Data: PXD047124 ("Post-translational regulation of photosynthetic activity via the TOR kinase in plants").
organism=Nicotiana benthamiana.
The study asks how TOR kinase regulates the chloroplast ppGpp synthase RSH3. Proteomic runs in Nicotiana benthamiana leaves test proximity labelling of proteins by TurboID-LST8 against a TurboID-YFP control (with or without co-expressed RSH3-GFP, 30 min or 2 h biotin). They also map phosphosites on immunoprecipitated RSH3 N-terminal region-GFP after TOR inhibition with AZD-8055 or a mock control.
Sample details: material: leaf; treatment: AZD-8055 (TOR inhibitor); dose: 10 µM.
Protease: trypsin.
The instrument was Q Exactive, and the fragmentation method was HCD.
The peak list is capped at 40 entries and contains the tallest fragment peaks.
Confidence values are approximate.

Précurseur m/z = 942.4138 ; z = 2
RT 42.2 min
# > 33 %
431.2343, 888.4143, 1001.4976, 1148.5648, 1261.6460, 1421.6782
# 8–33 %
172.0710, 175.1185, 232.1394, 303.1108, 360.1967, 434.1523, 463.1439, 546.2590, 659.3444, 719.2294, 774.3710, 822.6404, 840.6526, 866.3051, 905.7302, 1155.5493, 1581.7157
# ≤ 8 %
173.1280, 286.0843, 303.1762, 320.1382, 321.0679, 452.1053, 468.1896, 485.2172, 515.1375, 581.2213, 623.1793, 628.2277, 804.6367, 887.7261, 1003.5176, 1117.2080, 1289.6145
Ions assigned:
175.1185 → y1 +R
232.1394 → y2 +G
303.1762 → y3 +A
360.1967 → y4 +G
431.2343 → y5 +A
546.2590 → y6 +D
659.3444 → y7 +L
774.3710 → y8 +D
888.4143 → y9 +N
1001.4976 → y10 +I
1148.5648 → y11 +F
1261.6460 → y12 +L
1421.6782 → y13 +C(cam)
1581.7157 → y14 +C(cam)
172.0710 → b2 +GN
303.1108 → b3 +M
463.1439 → b4 +C(cam)
286.0843 → b3-NH3
719.2294 → b6-NH3
321.0679 → int C(cam)C(cam)
434.1523 → int C(cam)C(cam)L
452.1053 → int MC(cam)C(cam)
581.2213 → int C(cam)C(cam)LF
Candidate: GNMC(cam)C(cam)LFINDLDAGAGR (confident)
Modifications: carbamidomethylation on C4 and carbamidomethylation on C5
Calculated mass: 1882.8124 Da
Precursor error: +0.3 ppm
Share of listed intensity explained: 80%
Measured neutral mass: 1882.813 Da
Stretches of unproven order: G1-N2